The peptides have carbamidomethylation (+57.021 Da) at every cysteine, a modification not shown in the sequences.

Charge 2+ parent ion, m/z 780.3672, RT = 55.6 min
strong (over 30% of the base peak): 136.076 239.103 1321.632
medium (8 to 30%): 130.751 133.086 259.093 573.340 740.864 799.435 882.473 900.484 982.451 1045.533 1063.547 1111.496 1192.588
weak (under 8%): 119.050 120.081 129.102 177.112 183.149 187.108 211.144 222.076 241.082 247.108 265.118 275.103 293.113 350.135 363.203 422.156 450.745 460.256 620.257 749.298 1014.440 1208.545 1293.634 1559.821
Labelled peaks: y2 239.103 | b2 211.144 | b6 573.340 | b8 799.435 | b9 900.484 | b10 1063.547 | b11 1192.588 | b12 1321.632 | y3-H2O 350.135 | b9-H2O 882.473 | b10-H2O 1045.533 | a2 183.149 | a12 1293.634 | int(EE-H2O) 241.082 | int(TY-H2O) 247.108 | int(EE) 259.093 | int(TY) 265.118 | int(YE-H2O) 275.103 | int(YE) 293.113 | int(PPPA) 363.203 | int(YEE) 422.156 | int(PPPPA) 460.256 | int(PETYE) 620.257 | int(PETYEE) 749.298 | Y immonium 136.076
Candidate sequences:
1. LPPPPAPETYEEYG, probability 95%
PTMs: none
Formula: C73H102N14O24
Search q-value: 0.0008
Organism: Homo sapiens
Precursor neutral mass: 1558.720 Da

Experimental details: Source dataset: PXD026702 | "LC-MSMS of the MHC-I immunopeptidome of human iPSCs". Sample origin: Homo sapiens. Sample preparation did not include digestion with a protease. Measurements were performed with Q Exactive HF as the instrument.